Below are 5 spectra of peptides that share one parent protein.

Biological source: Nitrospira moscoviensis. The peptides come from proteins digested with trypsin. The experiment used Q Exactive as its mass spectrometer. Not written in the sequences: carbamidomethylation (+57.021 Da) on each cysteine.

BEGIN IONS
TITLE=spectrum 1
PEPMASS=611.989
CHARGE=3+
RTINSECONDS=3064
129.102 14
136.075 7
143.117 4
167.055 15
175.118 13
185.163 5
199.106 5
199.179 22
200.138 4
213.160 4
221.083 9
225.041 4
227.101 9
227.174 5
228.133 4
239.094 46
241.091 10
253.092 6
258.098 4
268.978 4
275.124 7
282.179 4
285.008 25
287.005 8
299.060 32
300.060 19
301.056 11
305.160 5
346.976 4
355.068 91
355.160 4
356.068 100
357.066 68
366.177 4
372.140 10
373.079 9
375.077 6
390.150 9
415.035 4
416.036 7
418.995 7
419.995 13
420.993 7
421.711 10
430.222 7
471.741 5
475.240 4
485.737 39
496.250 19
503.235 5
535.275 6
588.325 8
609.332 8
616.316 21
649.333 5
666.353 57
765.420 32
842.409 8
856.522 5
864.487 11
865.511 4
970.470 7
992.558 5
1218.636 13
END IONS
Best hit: LLDHHPEQVVGISSFR
How sure: confident, 99%
Matched peaks: y(1) = 175.118, y(4) = 496.250, y(5) = 609.332, y(6) = 666.353, y(7) = 765.420, y(8) = 864.487, y(11) = 1218.636, b(2) = 227.174, b(5) = 616.316, b(7) = 842.409, b(7)^2 = 421.711, b(8) = 970.470, b(8)^2 = 485.737, b(9)^2 = 535.275, y(2)-NH3 = 305.160, y(6)-NH3 = 649.333, a(2) = 199.179, a(5) = 588.325, int(PEQ) = 355.160, int(LDH) = 366.177, int(DHH) = 390.150, int(LDHH) = 503.235

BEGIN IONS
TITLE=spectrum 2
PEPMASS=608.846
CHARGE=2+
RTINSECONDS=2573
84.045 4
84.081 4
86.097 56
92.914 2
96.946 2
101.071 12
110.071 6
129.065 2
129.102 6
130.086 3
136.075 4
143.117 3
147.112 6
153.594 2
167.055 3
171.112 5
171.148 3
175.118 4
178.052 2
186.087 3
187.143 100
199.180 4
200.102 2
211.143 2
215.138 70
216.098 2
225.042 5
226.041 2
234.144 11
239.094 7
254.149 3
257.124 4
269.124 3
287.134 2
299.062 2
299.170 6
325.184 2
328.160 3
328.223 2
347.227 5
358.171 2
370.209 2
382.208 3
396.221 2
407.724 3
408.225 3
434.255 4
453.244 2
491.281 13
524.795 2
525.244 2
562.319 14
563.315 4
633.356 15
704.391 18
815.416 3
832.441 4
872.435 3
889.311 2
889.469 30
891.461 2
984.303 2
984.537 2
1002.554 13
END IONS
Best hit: TLIGQAAAGSLSK
How sure: confident, 99%
Matched peaks: y(1) = 147.112, y(2) = 234.144, y(3) = 347.227, y(4) = 434.255, y(5) = 491.281, y(6) = 562.319, y(7) = 633.356, y(8) = 704.391, y(9) = 832.441, y(10) = 889.469, y(11) = 1002.554, b(2) = 215.138, b(3) = 328.223, y(1)-H2O = 129.102, y(1)-NH3 = 130.086, y(9)-NH3 = 815.416, y(9)-H2O^2 = 407.724, y(10)-NH3 = 872.435, y(11)-H2O = 984.537, a(2) = 187.143, int(AG) = 129.065, int(IG-CO) = 143.117, int(IG) = 171.112, int(GQ) = 186.087, int(QA) = 200.102, int(AGS) = 216.098, int(GQA) = 257.124, int(AAGS) = 287.134, int(IGQ) = 299.170, int(GQAA) = 328.160, int(IGQA) = 370.209, immonium Q-NH3 = 84.045, immonium K-NH3 = 84.081, immonium L/I = 86.097, immonium Q = 101.071, y(9)-H2O^2 iso1 = 408.225

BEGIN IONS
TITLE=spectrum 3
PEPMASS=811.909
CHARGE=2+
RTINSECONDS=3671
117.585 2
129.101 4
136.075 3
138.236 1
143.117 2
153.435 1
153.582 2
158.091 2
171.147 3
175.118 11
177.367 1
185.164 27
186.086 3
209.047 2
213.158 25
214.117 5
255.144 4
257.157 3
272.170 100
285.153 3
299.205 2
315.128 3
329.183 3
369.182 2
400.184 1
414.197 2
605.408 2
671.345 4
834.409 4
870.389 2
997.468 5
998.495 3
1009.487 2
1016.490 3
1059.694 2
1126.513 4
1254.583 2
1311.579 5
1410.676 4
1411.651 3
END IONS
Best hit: IVVGGAEYYANVDPR
How sure: confident, 99%
Matched peaks: y(1) = 175.118, y(2) = 272.170, y(6) = 671.345, y(7) = 834.409, y(8) = 997.468, y(9) = 1126.513, y(11) = 1254.583, y(12) = 1311.579, y(13) = 1410.676, b(2) = 213.158, y(1)-NH3 = 158.091, y(2)-NH3 = 255.144, y(3)-H2O = 369.182, a(2) = 185.164, int(AN) = 186.086, int(NV) = 214.117, int(ANV) = 285.153, int(GGAE) = 315.128, int(ANVD) = 400.184, immonium Y = 136.075

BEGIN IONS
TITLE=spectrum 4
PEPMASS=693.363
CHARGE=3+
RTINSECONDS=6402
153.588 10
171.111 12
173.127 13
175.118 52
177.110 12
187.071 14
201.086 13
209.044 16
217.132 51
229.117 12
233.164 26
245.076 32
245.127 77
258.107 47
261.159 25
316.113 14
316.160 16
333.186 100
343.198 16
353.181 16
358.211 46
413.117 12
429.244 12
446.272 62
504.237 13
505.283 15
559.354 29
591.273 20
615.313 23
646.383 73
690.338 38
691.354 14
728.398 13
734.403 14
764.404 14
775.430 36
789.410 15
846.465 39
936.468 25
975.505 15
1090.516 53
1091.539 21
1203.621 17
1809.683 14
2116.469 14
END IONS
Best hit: EGALPFIFIDEAESILGTR
How sure: confident, 99%
Matched peaks: y(1) = 175.118, y(3) = 333.186, y(4) = 446.272, y(5) = 559.354, y(6) = 646.383, y(7) = 775.430, y(8) = 846.465, y(9) = 975.505, y(10) = 1090.516, y(11) = 1203.621, b(2) = 187.071, b(3) = 258.107, b(6) = 615.313, b(7) = 728.398, y(3)-NH3 = 316.160, y(4)-NH3 = 429.244, b(4)-H2O = 353.181, int(LG) = 171.111, int(EA) = 201.086, int(PF-CO) = 217.132, int(ID) = 229.117, int(FI-CO) = 233.164, int(DE) = 245.076, int(PF) = 245.127, int(FI) = 261.159, int(DEA) = 316.113, int(LPF) = 358.211

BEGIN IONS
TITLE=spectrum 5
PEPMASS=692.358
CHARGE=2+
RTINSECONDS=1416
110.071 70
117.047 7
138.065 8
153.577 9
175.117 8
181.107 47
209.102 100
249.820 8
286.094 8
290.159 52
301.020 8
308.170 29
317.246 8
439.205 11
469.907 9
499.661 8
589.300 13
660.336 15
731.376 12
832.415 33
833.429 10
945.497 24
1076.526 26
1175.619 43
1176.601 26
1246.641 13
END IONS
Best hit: HAVMLTAAASQQR
How sure: confident, 99%
Matched peaks: y(1) = 175.117, y(5) = 589.300, y(6) = 660.336, y(7) = 731.376, y(8) = 832.415, y(9) = 945.497, y(10) = 1076.526, y(11) = 1175.619, y(12) = 1246.641, b(2) = 209.102, b(3) = 308.170, b(4) = 439.205, b(3)-H2O = 290.159, a(2) = 181.107, immonium H = 110.071

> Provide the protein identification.
Putative ATPase, AAA family (NITMOv2_0800, A0A0K2G8G9).

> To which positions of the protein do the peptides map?
HAVMLTAAASQQR (57-69), IVVGGAEYYANVDPR (104-118), TLIGQAAAGSLSK (272-284), EGALPFIFIDEAESILGTR (341-359), LLDHHPEQVVGISSFR (553-568).

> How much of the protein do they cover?
Sequence coverage: 76/582 residues, 13%.